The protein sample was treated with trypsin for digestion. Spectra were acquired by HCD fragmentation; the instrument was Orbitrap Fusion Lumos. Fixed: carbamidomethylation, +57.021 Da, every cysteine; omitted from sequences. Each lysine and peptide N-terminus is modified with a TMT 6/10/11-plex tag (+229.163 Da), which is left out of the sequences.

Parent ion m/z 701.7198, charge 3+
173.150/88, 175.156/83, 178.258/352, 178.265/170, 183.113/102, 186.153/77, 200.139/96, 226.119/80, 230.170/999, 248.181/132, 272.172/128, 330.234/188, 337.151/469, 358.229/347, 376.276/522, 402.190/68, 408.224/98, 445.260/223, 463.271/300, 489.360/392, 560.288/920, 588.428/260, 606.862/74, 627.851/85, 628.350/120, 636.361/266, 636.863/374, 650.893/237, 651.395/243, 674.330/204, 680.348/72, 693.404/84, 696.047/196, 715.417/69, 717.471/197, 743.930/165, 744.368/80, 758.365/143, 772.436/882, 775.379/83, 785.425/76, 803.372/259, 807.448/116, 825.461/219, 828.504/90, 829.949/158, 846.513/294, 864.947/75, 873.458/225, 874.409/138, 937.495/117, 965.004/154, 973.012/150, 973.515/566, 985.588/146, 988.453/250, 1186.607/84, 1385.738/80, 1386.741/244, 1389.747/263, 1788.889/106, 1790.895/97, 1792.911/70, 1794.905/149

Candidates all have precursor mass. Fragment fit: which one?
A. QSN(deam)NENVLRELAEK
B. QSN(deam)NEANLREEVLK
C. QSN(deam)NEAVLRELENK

QSN(deam)NEANLREEVLK, candidate B.

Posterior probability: 0.98
Peaks accounted for: [(230.170, "cleaved tag"), (560.288, "b3"), (772.436, "y11 2+"), (376.276, "y1"), (489.360, "y2"), (358.229, "b1"), (846.513, "y5"), (588.428, "y3"), (803.372, "b5"), (988.453, "b7"), (651.395, "y9 2+ iso1"), (650.893, "y9 2+"), (873.458, "y13 2+"), (445.260, "b2"), (674.330, "b4"), (717.471, "y4"), (696.047, "p-NH3 3+"), (330.234, "a1"), (829.949, "y12 2+"), (985.588, "y6-NH3"), (758.365, "b11 2+"), (874.409, "b6"), (828.504, "y5-H2O"), (775.379, "a5"), (864.947, "y13-NH3 2+"), (606.862, "y8-NH3 2+"), (715.417, "y10 2+")]